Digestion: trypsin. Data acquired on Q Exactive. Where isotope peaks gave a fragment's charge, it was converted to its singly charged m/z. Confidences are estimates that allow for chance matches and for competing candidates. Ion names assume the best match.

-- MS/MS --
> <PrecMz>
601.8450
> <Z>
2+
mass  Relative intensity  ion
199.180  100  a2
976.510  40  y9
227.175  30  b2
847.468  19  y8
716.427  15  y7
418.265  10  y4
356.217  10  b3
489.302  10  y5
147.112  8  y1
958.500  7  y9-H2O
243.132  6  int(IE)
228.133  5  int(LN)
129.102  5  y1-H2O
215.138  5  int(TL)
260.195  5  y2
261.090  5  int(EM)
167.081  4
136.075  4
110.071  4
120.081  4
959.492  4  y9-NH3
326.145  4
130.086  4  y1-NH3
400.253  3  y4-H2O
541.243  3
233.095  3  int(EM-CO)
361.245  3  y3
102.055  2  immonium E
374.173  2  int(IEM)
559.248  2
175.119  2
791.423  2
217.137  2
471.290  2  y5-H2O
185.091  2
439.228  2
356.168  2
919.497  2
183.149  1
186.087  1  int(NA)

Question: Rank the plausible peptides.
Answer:
1. LIEMLNAGTLK | 99%